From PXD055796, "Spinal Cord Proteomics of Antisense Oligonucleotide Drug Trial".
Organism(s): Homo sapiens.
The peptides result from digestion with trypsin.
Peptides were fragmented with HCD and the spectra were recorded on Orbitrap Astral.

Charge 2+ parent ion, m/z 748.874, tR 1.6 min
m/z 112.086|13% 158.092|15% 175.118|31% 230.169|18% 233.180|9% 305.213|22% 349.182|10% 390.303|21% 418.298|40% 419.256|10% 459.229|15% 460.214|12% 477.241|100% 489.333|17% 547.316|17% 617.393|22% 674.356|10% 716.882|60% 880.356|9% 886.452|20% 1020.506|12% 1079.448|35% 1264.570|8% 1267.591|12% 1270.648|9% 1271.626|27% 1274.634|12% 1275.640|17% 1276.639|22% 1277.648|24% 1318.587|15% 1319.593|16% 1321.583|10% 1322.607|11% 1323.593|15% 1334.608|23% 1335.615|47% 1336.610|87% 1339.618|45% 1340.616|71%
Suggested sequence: [TMTpro]-LAQC[Carbamidomethyl]QDQSSR
Assignment confidence: 99%
PTMs: a TMTpro tag on the N-terminus and carbamidomethylation on C4
Theoretical neutral mass: 1495.7374 Da
Explained intensity: 38%
Cleavages seen: 6 of 9
Source protein: Olfactomedin-like protein 3 (OLFML3, Q9NRN5)
Location: 41-50
Neutral mass: 1495.733 Da
Matched peaks: 112.09 (immonium R-NH3); 158.09 (y1-NH3); 175.12 (y1); 305.21 (cleaved tag); 349.18 (y3); 390.30 (a1); 418.30 (b1); 459.23 (y4-H2O); 460.21 (y4-NH3); 477.24 (y4); 489.33 (b2); 617.39 (b3); 880.36 (y7); 1020.51 (b6); 1079.45 (y9)